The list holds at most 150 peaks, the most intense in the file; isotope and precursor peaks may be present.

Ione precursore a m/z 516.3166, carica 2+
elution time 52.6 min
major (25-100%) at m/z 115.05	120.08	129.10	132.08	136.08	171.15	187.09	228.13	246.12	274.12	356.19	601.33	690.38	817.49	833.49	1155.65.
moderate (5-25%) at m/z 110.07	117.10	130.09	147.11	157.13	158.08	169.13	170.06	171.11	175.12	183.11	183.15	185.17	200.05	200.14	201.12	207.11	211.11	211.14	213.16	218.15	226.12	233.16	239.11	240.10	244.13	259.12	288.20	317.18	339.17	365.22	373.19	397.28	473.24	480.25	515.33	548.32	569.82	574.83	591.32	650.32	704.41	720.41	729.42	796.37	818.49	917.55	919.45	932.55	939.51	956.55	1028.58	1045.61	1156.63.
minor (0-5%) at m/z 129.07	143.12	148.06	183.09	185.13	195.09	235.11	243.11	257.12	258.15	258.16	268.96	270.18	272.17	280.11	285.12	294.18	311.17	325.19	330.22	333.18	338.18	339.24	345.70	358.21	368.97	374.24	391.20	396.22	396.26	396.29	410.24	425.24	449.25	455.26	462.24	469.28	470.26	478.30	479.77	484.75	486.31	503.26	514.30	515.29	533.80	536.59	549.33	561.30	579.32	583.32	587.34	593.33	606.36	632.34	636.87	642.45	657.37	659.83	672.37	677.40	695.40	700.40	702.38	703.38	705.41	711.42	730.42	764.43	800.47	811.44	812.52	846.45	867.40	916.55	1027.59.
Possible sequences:
1) VVLNQLFAK | 90%
Mass error: +1.1 ppm | Share of listed intensity explained: 20% | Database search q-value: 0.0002 | Stretches of unproven order: none
Ions assigned: 120.08 F immonium | 129.10 y1-H2O | 130.09 y1-NH3 | 147.11 y1 | 171.15 a2 | 200.14 y2-H2O | 201.12 y2-NH3 | 218.15 y2 | 365.22 y3 | 478.30 y4 | 606.36 y5 | 720.41 y6 | 833.49 y7 | 932.55 y8

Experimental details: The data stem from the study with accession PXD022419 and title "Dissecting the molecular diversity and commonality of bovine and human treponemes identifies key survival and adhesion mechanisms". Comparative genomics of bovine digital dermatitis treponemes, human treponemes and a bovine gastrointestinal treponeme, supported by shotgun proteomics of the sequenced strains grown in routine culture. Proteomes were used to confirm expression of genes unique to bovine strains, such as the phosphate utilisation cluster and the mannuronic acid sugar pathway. Recorded for this sample: organism: Treponema phagedenis; material: cell pellet. Proteolytic enzyme: trypsin. Instrument | Q Exactive.